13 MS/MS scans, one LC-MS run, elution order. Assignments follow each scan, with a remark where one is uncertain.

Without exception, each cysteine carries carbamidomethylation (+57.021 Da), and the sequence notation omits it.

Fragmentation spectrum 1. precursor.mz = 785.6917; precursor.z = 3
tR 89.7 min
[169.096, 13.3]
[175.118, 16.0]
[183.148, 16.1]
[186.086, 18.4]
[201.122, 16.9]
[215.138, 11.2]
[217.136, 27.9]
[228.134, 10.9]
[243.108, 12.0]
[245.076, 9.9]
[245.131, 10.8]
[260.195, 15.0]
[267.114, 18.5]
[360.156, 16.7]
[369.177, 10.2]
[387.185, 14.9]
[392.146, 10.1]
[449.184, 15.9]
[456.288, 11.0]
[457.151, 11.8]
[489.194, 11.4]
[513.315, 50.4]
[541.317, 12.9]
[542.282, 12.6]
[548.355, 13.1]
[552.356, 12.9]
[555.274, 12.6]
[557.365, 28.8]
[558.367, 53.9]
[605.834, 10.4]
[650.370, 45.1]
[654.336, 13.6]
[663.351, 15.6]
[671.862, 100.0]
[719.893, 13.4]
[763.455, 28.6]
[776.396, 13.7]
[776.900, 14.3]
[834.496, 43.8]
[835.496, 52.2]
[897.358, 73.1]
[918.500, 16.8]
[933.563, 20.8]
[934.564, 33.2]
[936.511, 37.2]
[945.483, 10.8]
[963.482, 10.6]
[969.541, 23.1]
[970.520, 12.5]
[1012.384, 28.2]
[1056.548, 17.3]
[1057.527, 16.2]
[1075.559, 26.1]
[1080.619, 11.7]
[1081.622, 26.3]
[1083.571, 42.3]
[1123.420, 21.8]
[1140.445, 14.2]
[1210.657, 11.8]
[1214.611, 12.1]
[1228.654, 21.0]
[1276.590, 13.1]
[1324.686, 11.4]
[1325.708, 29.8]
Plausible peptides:
1. ILAHLTGTEFMQDPDEDYMK with an M+1 precursor (probable)
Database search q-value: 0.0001 | Measured neutral mass: 2354.053 Da (M+1 peak) | Order not shown by the fragments: I1-L5, T6-E9, P14-K20
Assignments: 392.146 y6-NH3(2+), 449.184 y7(2+), 457.151 internal DPDE, 542.282 b10(2+), 548.355 b5, 897.358 y7, 918.500 b9-H2O, 936.511 b9, 1012.384 y8, 1083.571 b10, 1123.420 y9-NH3, 1140.445 y9, 1214.611 b11

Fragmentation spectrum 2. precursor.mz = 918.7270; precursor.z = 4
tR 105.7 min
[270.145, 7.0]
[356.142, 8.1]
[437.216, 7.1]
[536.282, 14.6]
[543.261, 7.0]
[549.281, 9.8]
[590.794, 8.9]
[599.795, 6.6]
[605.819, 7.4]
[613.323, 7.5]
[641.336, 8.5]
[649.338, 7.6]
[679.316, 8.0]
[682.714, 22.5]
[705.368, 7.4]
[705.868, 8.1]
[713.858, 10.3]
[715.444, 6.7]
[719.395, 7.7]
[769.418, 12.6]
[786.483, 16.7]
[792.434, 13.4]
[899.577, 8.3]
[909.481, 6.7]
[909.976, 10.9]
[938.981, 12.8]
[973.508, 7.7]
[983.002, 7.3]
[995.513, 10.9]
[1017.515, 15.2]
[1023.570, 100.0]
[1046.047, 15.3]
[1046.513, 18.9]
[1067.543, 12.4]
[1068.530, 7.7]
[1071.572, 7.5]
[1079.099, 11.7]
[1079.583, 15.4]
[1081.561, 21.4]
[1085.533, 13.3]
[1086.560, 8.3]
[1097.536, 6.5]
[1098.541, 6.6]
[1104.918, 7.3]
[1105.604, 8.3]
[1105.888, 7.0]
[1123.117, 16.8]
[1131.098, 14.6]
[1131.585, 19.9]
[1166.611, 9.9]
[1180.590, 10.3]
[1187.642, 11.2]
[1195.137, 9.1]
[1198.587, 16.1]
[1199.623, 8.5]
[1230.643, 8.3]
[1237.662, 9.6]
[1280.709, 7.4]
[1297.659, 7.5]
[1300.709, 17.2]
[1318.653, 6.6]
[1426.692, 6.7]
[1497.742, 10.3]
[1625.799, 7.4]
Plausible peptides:
1. SSLATMAHAQSLVEAQPNVDKLVEDHLAVQSLIR with an M+1 precursor (probable)
Measured neutral mass: 3670.879 Da (M+1 peak) | Order not shown by the fragments: S1-A4, T5-S11, P17-V23, E24-H26, V29-R34
Assignments: 270.145 b3-H2O, 437.216 internal DHLA, 543.261 b11(2+), 590.794 b12-H2O(2+), 599.795 b12(2+), 649.338 b13(2+), 682.714 y18(3+), 713.858 b14(2+), 715.444 y6, 786.483 y7, 899.577 y8, 1023.570 y18(2+), 1079.099 y19-NH3(2+), 1104.918 y30(3+), 1123.117 y20(2+), 1180.590 b12-H2O, 1187.642 y21(2+), 1198.587 b12, 1280.709 y11, 1297.659 b13, 1426.692 b14, 1497.742 b15, 1625.799 b16

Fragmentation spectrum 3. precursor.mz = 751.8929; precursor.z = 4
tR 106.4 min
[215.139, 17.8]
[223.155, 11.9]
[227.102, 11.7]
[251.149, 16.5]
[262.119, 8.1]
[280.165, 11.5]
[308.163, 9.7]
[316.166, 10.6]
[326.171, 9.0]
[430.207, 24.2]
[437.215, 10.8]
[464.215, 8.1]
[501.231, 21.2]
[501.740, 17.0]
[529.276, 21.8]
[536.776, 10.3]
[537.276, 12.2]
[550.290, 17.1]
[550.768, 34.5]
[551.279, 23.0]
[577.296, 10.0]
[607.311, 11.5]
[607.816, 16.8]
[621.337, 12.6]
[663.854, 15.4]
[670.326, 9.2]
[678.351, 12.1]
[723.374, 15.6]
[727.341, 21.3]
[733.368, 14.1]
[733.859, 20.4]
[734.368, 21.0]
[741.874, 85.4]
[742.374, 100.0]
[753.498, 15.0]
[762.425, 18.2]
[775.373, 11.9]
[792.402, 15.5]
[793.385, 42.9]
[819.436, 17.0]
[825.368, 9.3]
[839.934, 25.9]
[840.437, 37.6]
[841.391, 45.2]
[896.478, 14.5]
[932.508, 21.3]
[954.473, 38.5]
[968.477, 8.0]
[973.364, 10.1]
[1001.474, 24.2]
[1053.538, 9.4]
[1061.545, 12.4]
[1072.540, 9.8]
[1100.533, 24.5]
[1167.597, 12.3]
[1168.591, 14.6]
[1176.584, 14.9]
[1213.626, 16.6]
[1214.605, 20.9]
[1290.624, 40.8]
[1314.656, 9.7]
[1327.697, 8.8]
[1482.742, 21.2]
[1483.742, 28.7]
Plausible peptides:
1. HIADLAGN[Ammonia-loss]PEVILPVPAFNVINGGSHAGNK (possible)
Measured neutral mass: 3003.542 Da
Assignments: 223.155 a2, 227.102 internal PE, 251.149 b2, 262.119 internal FN, 316.166 internal PAF, 326.171 internal PEV, 430.207 internal PAFN, 437.215 b4, 501.231 b10(2+), 529.276 internal PAFNV, 550.290 b5, 550.768 b11(2+), 607.311 b12(2+), 607.816 b12(2+) M+1, 621.337 b6, 663.854 b13(2+), 670.326 y7, 678.351 b7, 727.341 y8, 733.368 y15-NH3(2+), 741.874 y15(2+), 742.374 y15(2+) M+1, 775.373 b8, 839.934 y17(2+), 840.437 y17(2+) M+1, 841.391 y9, 896.478 y18(2+), 954.473 y10, 1001.474 b10, 1053.538 y11, 1072.540 a11, 1100.533 b11, 1167.597 y12, 1168.591 y12 M+1, 1213.626 b12, 1314.656 y13, 1482.742 y15, 1483.742 y15 M+1

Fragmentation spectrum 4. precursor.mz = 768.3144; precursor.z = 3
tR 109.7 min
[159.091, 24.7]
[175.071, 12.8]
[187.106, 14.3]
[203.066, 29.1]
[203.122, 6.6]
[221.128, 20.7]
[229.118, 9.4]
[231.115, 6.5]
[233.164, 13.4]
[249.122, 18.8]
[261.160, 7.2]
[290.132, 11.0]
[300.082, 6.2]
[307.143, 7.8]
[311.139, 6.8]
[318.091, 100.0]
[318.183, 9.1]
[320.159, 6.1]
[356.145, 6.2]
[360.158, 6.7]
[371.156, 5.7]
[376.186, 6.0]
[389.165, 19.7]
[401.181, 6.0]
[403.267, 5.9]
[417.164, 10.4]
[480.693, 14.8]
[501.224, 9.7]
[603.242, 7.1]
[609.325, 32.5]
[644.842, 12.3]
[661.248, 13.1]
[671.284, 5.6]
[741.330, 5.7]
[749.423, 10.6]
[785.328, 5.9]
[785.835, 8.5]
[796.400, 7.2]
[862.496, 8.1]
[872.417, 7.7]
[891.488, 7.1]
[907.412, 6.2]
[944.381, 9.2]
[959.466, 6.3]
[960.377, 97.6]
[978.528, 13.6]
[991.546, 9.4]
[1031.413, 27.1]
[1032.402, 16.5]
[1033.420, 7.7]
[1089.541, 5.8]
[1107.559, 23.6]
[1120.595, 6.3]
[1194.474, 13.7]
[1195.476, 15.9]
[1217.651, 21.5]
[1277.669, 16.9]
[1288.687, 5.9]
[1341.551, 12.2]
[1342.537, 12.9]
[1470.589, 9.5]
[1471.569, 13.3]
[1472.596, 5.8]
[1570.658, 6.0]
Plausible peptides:
1. SDDVWMVEFYAPW[Oxidation]CGHCK (likely)
2. SDDVWMVEFYAP[Oxidation]WCGHCK (unlikely)
Measured neutral mass: 2301.921 Da
Assignments for the first candidate: 159.091 W immonium, 175.071 a2, 203.066 b2, 203.122 internal MV-CO, 229.118 internal VE, 231.115 internal MV, 300.082 b3-H2O, 307.143 y2, 311.139 internal FY, 318.091 b3, 360.158 internal MVE, 376.186 internal VEF, 389.165 a4, 401.181 internal DVW, 417.164 b4, 480.693 y7(2+), 501.224 y4, 603.242 b5, 661.248 y5, 671.284 y10(2+), 785.328 y12(2+), 785.835 y12(2+) M+1, 944.381 b8-H2O, 960.377 y7, 1031.413 y8, 1194.474 y9, 1195.476 y9 M+1, 1341.551 y10, 1470.589 y11

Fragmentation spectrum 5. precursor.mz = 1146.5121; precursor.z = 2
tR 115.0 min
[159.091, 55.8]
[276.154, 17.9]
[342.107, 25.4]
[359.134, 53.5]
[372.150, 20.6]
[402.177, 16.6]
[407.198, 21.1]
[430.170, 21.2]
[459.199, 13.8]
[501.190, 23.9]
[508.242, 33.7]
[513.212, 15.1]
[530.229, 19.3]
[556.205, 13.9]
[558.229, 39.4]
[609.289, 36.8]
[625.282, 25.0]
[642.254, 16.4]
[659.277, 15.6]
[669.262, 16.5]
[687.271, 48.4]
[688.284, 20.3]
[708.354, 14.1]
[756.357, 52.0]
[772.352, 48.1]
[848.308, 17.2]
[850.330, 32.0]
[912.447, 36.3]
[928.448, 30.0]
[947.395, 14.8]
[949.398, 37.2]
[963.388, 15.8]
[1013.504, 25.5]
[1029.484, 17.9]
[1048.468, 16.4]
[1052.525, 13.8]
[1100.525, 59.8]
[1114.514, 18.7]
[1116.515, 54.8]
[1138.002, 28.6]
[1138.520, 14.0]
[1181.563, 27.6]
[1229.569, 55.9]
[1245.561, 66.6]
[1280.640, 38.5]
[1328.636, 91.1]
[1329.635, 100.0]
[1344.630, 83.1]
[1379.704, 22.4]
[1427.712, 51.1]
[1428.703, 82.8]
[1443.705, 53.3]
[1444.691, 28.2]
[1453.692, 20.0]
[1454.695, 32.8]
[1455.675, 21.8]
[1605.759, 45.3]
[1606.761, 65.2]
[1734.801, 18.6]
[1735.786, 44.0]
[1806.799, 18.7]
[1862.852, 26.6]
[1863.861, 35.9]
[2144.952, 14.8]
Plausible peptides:
1. WGDAGAEYVVESTGVFTTM[Oxidation]GKA (likely)
Measured neutral mass: 2291.010 Da
Assignments: 159.091 W immonium, 359.134 b3, 402.177 a4, 430.170 b4, 530.229 a6, 558.229 b6, 659.277 a7, 669.262 b7-H2O, 687.271 b7, 850.330 b8, 949.398 b9, 1048.468 b10, 1114.514 prec-CH4SO(2+), 1138.002 prec-NH3(2+), 1605.759 y15, 1606.761 y15 M+1, 1734.801 y16, 1862.852 y18, 1863.861 y18 M+1

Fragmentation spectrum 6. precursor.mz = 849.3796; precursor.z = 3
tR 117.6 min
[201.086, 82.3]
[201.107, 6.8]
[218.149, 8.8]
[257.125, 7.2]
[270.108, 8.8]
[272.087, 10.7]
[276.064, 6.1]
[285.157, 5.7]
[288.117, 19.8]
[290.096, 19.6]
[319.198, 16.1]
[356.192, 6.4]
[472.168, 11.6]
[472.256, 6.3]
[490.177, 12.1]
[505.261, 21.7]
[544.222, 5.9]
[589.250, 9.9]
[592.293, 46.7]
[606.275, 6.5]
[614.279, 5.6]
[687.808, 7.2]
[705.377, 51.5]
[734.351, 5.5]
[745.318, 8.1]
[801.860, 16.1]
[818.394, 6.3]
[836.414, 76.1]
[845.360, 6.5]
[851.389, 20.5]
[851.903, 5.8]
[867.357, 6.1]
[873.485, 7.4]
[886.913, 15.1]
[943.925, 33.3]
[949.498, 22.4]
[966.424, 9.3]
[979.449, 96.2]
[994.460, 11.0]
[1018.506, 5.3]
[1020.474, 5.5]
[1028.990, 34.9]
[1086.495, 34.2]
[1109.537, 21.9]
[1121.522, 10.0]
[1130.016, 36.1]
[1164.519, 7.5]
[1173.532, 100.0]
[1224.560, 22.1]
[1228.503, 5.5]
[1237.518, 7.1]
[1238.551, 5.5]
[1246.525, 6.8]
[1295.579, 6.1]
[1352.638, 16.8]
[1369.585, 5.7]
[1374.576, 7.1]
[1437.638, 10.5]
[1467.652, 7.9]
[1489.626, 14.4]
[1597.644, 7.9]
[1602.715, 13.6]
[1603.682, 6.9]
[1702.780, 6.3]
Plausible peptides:
1. AESSDVANAVLDGADCIMLSGETAK with a sodium ion in place of a proton (+21.982 Da) (unlocalised) (probable)
Measured neutral mass: 2545.117 Da
Assignments: 201.086 b2, 218.149 y2, 257.125 internal ANA, 270.108 b3-H2O, 272.087 internal SSD-H2O, 276.064 internal DC, 285.157 internal VAN, 288.117 b3, 290.096 internal SSD, 319.198 y3, 356.192 internal VANA, 472.168 b5-H2O, 490.177 b5, 505.261 y5, 589.250 b6, 592.293 y6, 705.377 y7, 745.318 y14(2+), 801.860 y15(2+), 818.394 y8-H2O, 836.414 y8, 845.360 b9, 851.389 y16(2+), 886.913 y17(2+), 943.925 y18(2+), 949.498 y9, 979.449 y19(2+), 1020.474 y20-NH3(2+), 1028.990 y20(2+), 1086.495 y21(2+), 1109.537 y10, 1121.522 y22-NH3(2+), 1130.016 y22(2+), 1164.519 y23-H2O(2+), 1173.532 y23(2+), 1224.560 y11, 1295.579 y12, 1352.638 y13, 1489.626 y14, 1597.644 b16, 1602.715 y15

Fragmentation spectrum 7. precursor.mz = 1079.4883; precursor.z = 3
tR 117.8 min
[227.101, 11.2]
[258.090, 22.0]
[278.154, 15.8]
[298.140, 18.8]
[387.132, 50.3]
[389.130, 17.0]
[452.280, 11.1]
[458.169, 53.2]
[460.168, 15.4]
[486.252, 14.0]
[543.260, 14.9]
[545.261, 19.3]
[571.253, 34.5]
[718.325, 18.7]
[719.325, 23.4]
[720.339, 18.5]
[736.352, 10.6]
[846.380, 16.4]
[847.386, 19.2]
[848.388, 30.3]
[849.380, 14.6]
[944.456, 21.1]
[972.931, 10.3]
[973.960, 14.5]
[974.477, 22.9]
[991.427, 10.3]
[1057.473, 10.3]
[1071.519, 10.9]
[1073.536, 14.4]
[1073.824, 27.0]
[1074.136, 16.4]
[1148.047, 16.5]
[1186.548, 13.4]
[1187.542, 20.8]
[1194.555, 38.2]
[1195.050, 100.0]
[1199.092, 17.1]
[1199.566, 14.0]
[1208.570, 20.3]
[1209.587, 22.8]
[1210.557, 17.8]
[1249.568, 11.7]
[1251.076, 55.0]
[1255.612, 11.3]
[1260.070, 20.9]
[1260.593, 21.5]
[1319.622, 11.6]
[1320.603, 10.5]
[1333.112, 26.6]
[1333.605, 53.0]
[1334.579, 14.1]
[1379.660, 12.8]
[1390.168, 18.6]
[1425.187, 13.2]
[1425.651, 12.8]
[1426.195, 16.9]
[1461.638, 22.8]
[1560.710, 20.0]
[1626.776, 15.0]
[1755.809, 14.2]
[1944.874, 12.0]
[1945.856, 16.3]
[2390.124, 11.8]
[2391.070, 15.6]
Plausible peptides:
1. CPEAIFQPSFLGIESSGIHETTFNS[Phospho]IM[Oxidation]K (unlikely)
2. CPEAIFQPSFLGIES[Phospho]SGIHETTFNSIM[Oxidation]K (unlikely)
3. CPEAIFQPSFLGIESS[Phospho]GIHETTFNSIM[Oxidation]K (unlikely)
Measured neutral mass: 3235.443 Da
Assignments for the first candidate: 258.090 b2, 298.140 internal PEA, 387.132 b3, 458.169 b4, 543.260 a5, 571.253 b5, 718.325 b6, 846.380 b7, 1073.824 prec-NH3(3+), 1187.542 y21-NH3(2+), 1251.076 y22-H2O(2+), 1260.070 y22(2+), 1333.605 y23(2+), 1390.168 y24(2+), 1425.651 y25(2+), 2391.070 y21

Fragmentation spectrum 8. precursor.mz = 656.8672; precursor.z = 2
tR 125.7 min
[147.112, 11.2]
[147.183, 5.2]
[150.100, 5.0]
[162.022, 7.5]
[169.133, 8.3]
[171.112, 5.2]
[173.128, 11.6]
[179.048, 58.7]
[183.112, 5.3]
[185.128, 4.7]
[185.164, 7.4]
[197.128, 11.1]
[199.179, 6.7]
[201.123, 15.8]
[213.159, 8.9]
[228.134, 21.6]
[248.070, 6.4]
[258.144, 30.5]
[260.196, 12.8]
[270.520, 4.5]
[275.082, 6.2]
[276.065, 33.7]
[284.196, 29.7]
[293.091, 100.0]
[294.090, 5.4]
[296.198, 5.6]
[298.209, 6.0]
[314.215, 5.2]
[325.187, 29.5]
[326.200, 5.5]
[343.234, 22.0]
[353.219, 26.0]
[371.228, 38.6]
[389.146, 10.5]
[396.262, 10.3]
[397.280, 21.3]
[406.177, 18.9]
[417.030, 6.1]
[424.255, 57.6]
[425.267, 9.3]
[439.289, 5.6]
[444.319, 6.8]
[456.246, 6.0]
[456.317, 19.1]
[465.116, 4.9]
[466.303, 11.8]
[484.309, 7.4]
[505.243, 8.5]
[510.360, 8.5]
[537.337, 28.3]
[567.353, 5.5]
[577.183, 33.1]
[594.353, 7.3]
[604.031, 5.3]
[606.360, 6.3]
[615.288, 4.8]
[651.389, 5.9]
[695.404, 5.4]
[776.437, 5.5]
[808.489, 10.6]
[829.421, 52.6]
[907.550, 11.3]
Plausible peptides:
1. ISLGLPVGAVINC (confident)
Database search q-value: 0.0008 | Measured neutral mass: 1311.720 Da | Order not shown by the fragments: I1-S2, L3-G4, P6-A9
Assignments: 169.133 internal PV-CO, 171.112 internal LG, 173.128 a2, 179.048 y1, 183.112 b2-H2O, 185.164 internal VI-CO, 197.128 internal PV, 201.123 b2, 213.159 internal VI, 228.134 internal IN, 258.144 internal SLG, 275.082 y2-H2O, 276.065 y2-NH3, 284.196 internal LGL, 293.091 y2, 296.198 b3-H2O, 325.187 internal PVGA, 343.234 a4, 353.219 b4-H2O, 371.228 b4, 389.146 y3-NH3, 406.177 y3, 424.255 internal PVGAV, 456.317 a5, 466.303 b5-H2O, 484.309 b5, 505.243 y4, 537.337 internal PVGAVI, 808.489 b9, 829.421 y8, 907.550 b10

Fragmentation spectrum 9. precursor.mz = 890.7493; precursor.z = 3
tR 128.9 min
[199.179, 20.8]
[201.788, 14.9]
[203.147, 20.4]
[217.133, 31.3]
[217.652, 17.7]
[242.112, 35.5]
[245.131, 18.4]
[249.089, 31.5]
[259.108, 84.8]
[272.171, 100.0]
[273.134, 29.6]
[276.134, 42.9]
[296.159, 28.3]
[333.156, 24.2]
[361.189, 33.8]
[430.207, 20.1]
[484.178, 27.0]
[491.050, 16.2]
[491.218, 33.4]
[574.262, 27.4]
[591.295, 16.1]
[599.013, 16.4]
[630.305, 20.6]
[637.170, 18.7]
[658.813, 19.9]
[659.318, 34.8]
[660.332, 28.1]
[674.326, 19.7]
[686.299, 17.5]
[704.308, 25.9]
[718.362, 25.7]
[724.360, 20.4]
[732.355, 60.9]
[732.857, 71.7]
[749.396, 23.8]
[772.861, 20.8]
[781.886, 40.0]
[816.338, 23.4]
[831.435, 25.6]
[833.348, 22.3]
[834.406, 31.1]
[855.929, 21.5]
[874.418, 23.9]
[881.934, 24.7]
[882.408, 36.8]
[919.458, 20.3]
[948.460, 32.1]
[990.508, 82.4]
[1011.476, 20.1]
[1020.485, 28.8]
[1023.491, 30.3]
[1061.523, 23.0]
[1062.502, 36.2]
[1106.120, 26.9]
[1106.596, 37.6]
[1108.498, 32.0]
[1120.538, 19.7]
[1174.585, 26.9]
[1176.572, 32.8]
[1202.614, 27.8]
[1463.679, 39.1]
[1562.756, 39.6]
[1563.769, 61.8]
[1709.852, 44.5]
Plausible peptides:
1. SGPFGQIFRPDNFVFGQSGAGNNWA (probable)
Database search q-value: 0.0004 | Measured neutral mass: 2669.226 Da | Order not shown by the fragments: S1-P3, F4-Q6, I7-F8, P10-D11, G16-N23, W24-A25
Assignments: 242.112 b3, 276.134 y2, 333.156 internal FGQ, 430.207 internal PFGQ, 574.262 b6, 658.813 b12(2+), 732.355 b13(2+), 732.857 b13(2+) M+1, 781.886 b14(2+), 834.406 b8, 990.508 b9, 1011.476 b19-NH3(2+), 1108.498 y11, 1202.614 b11, 1463.679 b13, 1562.756 b14, 1563.769 b14 M+1, 1709.852 b15

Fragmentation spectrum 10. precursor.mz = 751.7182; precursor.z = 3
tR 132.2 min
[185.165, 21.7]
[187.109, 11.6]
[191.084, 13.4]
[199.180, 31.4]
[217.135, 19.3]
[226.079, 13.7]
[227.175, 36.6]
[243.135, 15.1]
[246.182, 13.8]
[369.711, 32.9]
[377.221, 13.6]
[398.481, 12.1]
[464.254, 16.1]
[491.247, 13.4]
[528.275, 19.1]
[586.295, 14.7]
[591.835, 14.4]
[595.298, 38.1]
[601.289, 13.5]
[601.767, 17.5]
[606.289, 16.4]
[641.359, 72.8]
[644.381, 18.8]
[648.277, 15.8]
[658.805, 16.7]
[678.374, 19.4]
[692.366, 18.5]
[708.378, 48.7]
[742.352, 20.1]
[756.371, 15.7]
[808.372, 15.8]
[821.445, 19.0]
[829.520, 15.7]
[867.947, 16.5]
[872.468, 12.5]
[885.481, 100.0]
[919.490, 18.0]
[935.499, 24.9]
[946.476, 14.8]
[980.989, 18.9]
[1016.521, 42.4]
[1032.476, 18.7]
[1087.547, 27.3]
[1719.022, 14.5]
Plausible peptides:
1. IREELPFMATENIIMAM[Oxidation]VK with an M+1 precursor (probable)
2. IREELPFMATENIIM[Oxidation]AMVK with an M+1 precursor (unlikely)
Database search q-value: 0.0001 | Measured neutral mass: 2252.133 Da (M+1 peak) | Order not shown by the fragments: I1-E4, T10-E11, N12-I13, A16-M17, V18-K19
Assignments for the first candidate: 199.180 internal II-CO, 227.175 internal II, 243.135 internal EL, 246.182 y2, 369.711 b6(2+), 464.254 y4, 528.275 b4, 586.295 b10-NH3(2+), 595.298 y5, 641.359 b5, 644.381 y6-CH4SO, 708.378 y6, 885.481 b7, 935.499 y8, 1016.521 b8, 1087.547 b9

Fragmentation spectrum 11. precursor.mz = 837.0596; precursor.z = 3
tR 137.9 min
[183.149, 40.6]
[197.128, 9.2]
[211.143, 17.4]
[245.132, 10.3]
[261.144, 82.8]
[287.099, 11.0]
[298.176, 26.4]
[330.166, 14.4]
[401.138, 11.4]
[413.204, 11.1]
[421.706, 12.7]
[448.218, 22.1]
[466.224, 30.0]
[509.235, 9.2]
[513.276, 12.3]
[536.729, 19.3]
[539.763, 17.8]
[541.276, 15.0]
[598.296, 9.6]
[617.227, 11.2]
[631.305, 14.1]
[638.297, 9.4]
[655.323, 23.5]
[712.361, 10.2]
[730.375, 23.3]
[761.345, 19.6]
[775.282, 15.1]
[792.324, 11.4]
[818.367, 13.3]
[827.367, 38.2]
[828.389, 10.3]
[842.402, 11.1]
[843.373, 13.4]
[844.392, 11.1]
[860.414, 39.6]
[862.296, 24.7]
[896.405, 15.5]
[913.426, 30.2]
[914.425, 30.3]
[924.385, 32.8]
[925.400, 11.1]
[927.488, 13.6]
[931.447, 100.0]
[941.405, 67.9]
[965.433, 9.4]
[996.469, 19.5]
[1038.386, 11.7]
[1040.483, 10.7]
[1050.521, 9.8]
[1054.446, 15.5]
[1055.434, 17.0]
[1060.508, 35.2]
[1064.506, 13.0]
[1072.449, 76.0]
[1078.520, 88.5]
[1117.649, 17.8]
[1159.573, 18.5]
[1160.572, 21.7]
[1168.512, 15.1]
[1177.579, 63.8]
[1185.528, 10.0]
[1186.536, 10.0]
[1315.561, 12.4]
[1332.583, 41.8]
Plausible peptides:
1. IGYNPDTVAFVPISGWNGDNMLE (probable)
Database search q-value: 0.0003 | Measured neutral mass: 2508.157 Da | Order not shown by the fragments: I1-N4, P5-T7, P12-W16, N17-M21, L22-E23
Assignments: 183.149 internal PI-CO, 197.128 internal VP, 211.143 internal PI, 245.132 internal ML, 261.144 y2, 287.099 internal NGD, 298.176 internal PIS, 401.138 internal NGDN, 413.204 internal PDTV, 448.218 b4, 541.276 internal PISGW, 631.305 internal PDTVAF, 761.345 b7, 775.282 y7-NH3, 792.324 y7, 842.402 b8-H2O, 860.414 b8, 914.425 b9-NH3, 931.447 b9, 1050.521 a10, 1060.508 b10-H2O, 1078.520 b10, 1159.573 b11-H2O, 1160.572 b11-NH3, 1177.579 b11, 1315.561 y12-NH3, 1332.583 y12

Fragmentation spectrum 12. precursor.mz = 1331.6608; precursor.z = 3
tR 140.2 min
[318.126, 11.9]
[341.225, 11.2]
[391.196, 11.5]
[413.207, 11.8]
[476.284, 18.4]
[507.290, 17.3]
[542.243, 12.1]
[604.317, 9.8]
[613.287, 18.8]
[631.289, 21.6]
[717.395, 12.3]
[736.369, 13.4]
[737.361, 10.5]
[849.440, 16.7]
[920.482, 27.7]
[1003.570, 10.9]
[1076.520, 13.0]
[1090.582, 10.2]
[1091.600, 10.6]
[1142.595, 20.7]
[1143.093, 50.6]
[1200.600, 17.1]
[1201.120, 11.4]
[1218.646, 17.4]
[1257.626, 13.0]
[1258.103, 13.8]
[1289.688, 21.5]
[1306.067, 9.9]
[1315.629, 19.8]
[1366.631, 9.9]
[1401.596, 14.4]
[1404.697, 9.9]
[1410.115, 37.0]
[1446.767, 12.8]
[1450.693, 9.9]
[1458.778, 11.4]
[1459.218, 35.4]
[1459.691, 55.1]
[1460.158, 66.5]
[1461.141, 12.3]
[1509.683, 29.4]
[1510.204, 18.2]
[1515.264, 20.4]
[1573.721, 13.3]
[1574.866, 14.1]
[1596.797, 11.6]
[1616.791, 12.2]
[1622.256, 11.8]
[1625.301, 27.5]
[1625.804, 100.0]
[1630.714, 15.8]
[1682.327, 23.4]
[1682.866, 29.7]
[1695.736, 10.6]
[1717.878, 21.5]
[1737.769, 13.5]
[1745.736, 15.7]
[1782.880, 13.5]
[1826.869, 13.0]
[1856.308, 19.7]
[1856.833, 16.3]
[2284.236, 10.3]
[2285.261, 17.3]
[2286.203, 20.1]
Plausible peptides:
1. ESTLEAIGYICQDIDPEQLQDKSN[Deamidated]EILTAIIQGMR (possible)
Measured neutral mass: 3991.961 Da
Assignments: 318.126 b3, 413.207 b4-H2O, 542.243 b5-H2O, 604.317 y5, 613.287 b6-H2O, 631.289 b6, 717.395 y6, 1143.093 y20(2+), 1200.600 y21(2+), 1366.631 b24-NH3(2+), 1446.767 y13, 1515.264 y26(2+), 1574.866 y14, 1596.797 y27(2+), 1616.791 y28-NH3(2+), 1625.301 y28(2+), 1625.804 y28(2+) M+1

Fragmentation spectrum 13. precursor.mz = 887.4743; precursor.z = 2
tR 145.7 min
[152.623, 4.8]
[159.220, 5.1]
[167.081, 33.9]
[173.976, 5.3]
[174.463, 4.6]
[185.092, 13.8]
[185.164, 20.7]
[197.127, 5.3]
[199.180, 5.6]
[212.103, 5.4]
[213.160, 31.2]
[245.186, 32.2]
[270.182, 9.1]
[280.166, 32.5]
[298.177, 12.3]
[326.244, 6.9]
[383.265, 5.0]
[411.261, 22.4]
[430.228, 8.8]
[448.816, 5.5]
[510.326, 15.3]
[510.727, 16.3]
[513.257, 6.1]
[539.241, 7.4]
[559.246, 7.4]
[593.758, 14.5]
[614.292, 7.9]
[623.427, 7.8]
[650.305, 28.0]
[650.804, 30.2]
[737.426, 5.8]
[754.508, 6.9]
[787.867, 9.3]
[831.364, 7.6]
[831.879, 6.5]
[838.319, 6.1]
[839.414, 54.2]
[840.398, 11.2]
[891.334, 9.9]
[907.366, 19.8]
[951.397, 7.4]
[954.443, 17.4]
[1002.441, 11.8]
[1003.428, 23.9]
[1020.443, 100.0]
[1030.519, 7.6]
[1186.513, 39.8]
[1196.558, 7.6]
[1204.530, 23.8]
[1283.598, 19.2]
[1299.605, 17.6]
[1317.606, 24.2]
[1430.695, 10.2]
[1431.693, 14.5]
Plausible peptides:
1. FGAQNEEMLPSILVLL (probable)
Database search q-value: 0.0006 | Measured neutral mass: 1772.934 Da | Order not shown by the fragments: F1-M8, P10-S11
Assignments: 245.186 y2, 280.166 internal LPS-H2O, 298.177 internal LPS, 326.244 y3-H2O, 411.261 internal LPSI, 510.326 internal PSILV, 754.508 y7, 907.366 b8, 1002.441 b9-H2O, 1003.428 b9-NH3, 1020.443 b9, 1186.513 b11-H2O, 1204.530 b11, 1299.605 b12-H2O, 1317.606 b12, 1430.695 b13, 1431.693 b13 M+1

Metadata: The sample was sourced from Cricetulus griseus. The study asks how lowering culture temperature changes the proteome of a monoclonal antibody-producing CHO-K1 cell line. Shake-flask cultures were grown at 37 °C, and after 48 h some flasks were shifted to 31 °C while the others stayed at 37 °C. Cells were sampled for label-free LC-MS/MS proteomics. Sample details: strain: CHO-K1 (monoclonal antibody producing); material: cells; medium: SFM-II; treatment: temperature shift to 31 °C. The digesting enzyme was trypsin. MS2 spectra: HCD, acquired on Orbitrap Eclipse.